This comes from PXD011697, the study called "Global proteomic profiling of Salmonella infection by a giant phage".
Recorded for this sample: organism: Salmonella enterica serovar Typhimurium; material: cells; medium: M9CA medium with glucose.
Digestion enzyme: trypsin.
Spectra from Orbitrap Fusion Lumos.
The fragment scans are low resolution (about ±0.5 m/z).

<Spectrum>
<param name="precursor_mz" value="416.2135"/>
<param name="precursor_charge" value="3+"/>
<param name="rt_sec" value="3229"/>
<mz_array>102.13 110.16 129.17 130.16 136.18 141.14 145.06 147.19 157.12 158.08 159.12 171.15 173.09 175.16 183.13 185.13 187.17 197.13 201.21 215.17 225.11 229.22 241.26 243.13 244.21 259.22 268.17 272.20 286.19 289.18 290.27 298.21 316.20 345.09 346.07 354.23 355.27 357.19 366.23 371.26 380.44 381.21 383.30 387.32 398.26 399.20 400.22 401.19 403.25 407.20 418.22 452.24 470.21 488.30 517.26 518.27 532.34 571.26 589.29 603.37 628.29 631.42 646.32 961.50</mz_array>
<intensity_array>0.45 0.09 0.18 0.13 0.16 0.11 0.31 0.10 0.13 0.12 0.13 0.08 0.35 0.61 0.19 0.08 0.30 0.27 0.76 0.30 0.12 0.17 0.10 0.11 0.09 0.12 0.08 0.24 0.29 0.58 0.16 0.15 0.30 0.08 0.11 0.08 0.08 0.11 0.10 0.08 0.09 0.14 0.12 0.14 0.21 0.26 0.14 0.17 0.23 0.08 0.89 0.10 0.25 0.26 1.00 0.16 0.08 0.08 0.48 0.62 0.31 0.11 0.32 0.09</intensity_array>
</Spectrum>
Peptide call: TAISDLEVENR - 99%
Chemical formula: C51H87N15O21 | Mass error: -1.1 ppm | Intensity explained: 42% | Cleavages seen: 9 of 10 | Observed mass: 1245.619 Da | Order taken from the database: T1-A2
Identified fragments: y4 (517.26) | y3 (418.22) | y1 (175.16) | y2 (289.18) | b2 (173.09) | y5 (646.32) | a2 (145.06) | b4²⁺ (187.17) | b3 (286.19) | b5 (488.30) | b5-H2O (470.21) | y3-NH3 (401.19) | y4 M+1 (518.27) | y1-H2O (157.12) | y4²⁺ (259.22) | y8 (961.50) | y6²⁺ (380.44) | b3-H2O (268.17)